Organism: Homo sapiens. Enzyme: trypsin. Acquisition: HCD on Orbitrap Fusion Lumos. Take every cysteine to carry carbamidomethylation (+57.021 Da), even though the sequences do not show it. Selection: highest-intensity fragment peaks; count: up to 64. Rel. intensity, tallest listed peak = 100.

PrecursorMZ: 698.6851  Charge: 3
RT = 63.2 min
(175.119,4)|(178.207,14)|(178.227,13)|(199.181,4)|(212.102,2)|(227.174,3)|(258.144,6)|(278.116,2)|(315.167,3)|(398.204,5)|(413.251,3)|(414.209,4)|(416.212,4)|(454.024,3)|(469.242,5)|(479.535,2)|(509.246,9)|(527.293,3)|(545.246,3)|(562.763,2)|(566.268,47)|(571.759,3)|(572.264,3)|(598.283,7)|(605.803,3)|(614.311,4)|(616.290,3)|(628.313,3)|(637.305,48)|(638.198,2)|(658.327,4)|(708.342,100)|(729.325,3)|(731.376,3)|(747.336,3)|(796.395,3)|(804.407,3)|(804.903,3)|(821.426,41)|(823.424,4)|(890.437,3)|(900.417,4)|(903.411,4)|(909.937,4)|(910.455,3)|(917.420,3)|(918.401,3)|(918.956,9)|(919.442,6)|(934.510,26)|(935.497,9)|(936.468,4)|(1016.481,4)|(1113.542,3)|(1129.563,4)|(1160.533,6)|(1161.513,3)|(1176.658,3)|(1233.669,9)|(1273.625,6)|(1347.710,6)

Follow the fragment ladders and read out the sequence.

Taking the precursor at m/z 698.6851 with its charge of 3+, we get a neutral mass of 2093.033 Da.

We read the y series from the C-terminus, starting from water plus a proton (19.018):
y1 175.119: +156.101 = R
y(n) 509.246: +334.127 = an unread stretch
y(n) 566.268: +57.022 = G
y(n) 637.305: +71.037 = A
y(n) 708.342: +71.037 = A
y(n) 821.426: +113.084 = L/I
y(n) 934.510: +113.084 = L/I
y(n) 1176.658: +242.148 = a gap (could be K + N, in either order)
y(n) 1233.669: +57.011 = G
y(n) 1347.710: +114.041 = N
Beyond the last y ion, up to the whole peptide (MH+): 746.33 = an unread stretch

b ladder from the N-terminus, baseline proton = 1.007:
b(n) 258.144: +257.137 = a gap (could be E + K, or R + T, in either order)
b(n) 315.167: +57.023 = G
b(n) 416.212: +101.045 = T
b(n) 616.290: +200.078 = a gap (could be A + E, in either order)
b(n) 747.336: +131.046 = M
b(n) 918.401: +171.065 = a gap (could be G + N, in either order)
b(n) 1160.533: +242.132 = a gap (could be E + L/I, or K + N, in either order)
b(n) 1273.625: +113.092 = L/I

That gives (257.137 Da)GT(200.078 Da)MNG(242.132 Da)LLAAG(334.127 Da)R; these steps do not settle the rest. Leu and Ile weigh the same, so both are written L.

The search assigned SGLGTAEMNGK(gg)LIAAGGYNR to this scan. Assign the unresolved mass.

257.137 Da is SGL, whose residues add up to 257.138.
200.078 Da is AE, whose residues add up to 200.080.
242.132 Da is K(gg), whose residues add up to 242.138.
334.127 Da is GYN, whose residues add up to 334.128.
Whole peptide: calculated 2093.032 Da, measured 2093.033.

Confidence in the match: almost certain, 99%
Fragment ions:
  708.34 y7+
  637.31 y6+
  566.27 y5+
  821.43 y8+
  934.51 y9+
  1233.67 y11+
  918.96 y17++
  509.25 y4+
  598.28 b7-H2O+
  1160.53 b11+
  1347.71 y12+
  1273.63 b12+
  258.14 b3+
  469.24 b6-H2O+
  398.20 b5-H2O+
  414.21 int NGK(gg)
  199.18 int LI-CO
  175.12 y1+
  416.21 b5+
  527.29 int NGK(gg)L
  1176.66 y10+
  747.34 b8+
  572.26 b11-NH3++
  315.17 b4+
  227.17 int LI
  729.33 b8-H2O+
  804.90 y14++ 13C
  616.29 b7+
  918.40 b10+
  413.25 int GK(gg)L
  628.31 b12-H2O++
  545.25 int MNGK(gg)
  890.44 y16++
  804.41 y14++